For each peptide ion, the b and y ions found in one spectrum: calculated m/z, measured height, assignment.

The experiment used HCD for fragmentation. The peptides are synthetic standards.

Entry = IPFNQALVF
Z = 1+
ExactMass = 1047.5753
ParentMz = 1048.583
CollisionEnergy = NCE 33
 Peak m/z Rel. Int.     label
-----------------------------
  211.144        11        b2
  265.155         3        y2
  358.213         7        b3
  472.255        23        b4
  600.314        28        b5
  671.351       100        b6
  784.435        28        b7
  883.504        13        b8
  935.499         5        y8
$$$$

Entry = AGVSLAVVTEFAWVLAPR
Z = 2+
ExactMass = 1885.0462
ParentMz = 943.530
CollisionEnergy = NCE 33
 Peak m/z Rel. Int.     label
-----------------------------
  175.119        19        y1
  228.134        11        b3
  272.172        43        y2
  315.166        12        b4
  343.209        41        y3
  428.250        11        b5
  456.293        22        y4
  499.287        30        b6
  555.361        16        y5
  598.356        19        b7
  697.424         5        b8
  741.441        33        y6
  812.478        29        y7
  959.546        45        y8
 1088.589        36        y9
 1145.620        10       b12
 1189.636        93       y10
 1288.705       100       y11
 1387.773        64       y12
 1458.810        45       y13
$$$$

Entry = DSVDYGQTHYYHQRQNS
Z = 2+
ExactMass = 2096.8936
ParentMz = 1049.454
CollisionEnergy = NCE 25
 Peak m/z Rel. Int.     label
-----------------------------
  203.066         2        b2
  302.135         2        b3
  348.151         1        y3
  417.162         7        b4
  504.252         9        y4
  580.225         4        b5
  616.781         3      y9++
  632.311        16        y5
  637.246         2        b6
  667.305         3     y10++
  731.335         4     y11++
  759.845        17     y12++
  765.305         2        b7
  769.370        22        y6
  841.377       100     y13++
  866.353         4        b8
  875.882        11     b14++
  898.890        20     y14++
  932.433        23        y7
  939.911        11     b15++
  948.425         8     y15++
  991.941        51     y16++
  996.933        25     b16++
 1003.412        11        b9
 1095.497        18        y8
 1166.475        11       b10
 1232.556        12        y9
 1329.538         6       b11
 1333.603         5       y10
 1466.597         2       b12
 1518.683         1       y12
$$$$

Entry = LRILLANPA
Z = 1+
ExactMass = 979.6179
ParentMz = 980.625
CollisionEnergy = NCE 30
 Peak m/z Rel. Int.     label
-----------------------------
  187.108        27        y2
  270.192        30        b2
  301.151        20        y3
  383.277        14        b3
  609.445        21        b5
  680.482        24        b6
  794.525       100        b7
$$$$

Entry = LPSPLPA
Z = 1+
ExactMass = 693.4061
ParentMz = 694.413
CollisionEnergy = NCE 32
 Peak m/z Rel. Int.     label
-----------------------------
  187.108       100        y2
  211.144        25        b2
  298.176        28        b3
  300.192         6        y3
  395.229        54        b4
  397.245        22        y4
  484.277         7        y5
  508.313        56        b5
  581.329        13        y6
  605.366         2        b6
$$$$

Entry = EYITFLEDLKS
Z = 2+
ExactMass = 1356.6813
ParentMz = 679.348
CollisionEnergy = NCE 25
 Peak m/z Rel. Int.     label
-----------------------------
  106.050         2        y1
  234.145        17        y2
  293.113        51        b2
  347.229         9        y3
  406.197        12        b3
  462.256        10        y4
  476.753         6      y8++
  507.245         5        b4
  533.295         6      y9++
  591.298        24        y5
  654.313         5        b5
  704.383        45        y6
  767.397        16        b6
  851.451        49        y7
  952.499       100        y8
 1011.467         5        b8
 1065.583        41        y9
$$$$

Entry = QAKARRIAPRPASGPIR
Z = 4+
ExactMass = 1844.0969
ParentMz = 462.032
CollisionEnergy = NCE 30
 Peak m/z Rel. Int.     label
-----------------------------
  175.119        81        y1
  193.132         4      y3++
  221.642         4      y4++
  349.203        31      y7++
  356.222        19      b6++
  383.576        77    b10+++
  385.256        15        y3
  412.764         4      b7++
  430.930        23    y12+++
  442.277        27        y4
  468.616        12    b13+++
  475.780        12      y9++
  487.623        69    b14+++
  506.643         8    y14+++
  511.299        23     y10++
  519.974        35    b15+++
  529.309        50        y5
  549.341        38    y15+++
  557.669       100    b16+++
  567.841        50     y11++
  573.020        23    y16+++
  574.860        12     b10++
  600.346        12        y6
  697.399        31        y7
$$$$